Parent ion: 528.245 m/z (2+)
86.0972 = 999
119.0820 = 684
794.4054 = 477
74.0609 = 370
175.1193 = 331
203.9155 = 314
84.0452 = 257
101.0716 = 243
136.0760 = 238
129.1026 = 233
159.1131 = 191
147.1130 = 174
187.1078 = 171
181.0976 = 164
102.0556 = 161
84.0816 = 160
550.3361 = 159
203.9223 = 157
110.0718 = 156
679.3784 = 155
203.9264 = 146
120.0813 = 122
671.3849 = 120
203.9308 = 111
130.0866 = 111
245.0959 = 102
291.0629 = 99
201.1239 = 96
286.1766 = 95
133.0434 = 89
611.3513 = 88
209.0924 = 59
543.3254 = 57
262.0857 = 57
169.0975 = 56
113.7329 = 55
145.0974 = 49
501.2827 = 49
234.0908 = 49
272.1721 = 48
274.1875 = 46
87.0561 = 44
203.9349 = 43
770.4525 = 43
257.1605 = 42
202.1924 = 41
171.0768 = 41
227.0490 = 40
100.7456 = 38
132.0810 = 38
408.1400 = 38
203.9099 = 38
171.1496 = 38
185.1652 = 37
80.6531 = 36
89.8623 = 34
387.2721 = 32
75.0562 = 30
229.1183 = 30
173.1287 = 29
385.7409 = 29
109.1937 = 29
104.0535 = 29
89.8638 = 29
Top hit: TC[+57.0215]DEYLVR 0.99
Modifications: carbamidomethylation on C2; Molecular formula: C44H70N12O16S; Calculated mass: 1054.4753 Da; Intensity explained: 42%; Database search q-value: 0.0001; Neutral mass: 1054.475 Da; Order taken from the database: T1-C2
Labelled peaks: 74.0609 [a1] | 84.0452 [Imm-E-H2O] | 86.0972 [Imm-L/I] | 102.0556 [Imm-E] | 133.0434 [Imm-C(cam)] | 136.0760 [Imm-Y] | 175.1193 [y1] | 234.0908 [a2] | 257.1605 [y2-NH3] | 262.0857 [b2] | 274.1875 [y2] | 387.2721 [y3] | 408.1400 [int. DEY] | 550.3361 [y4] | 679.3784 [y5] | 794.4054 [y6]

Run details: Peptides were produced with trypsin as the protease. Which instrument? Q Exactive.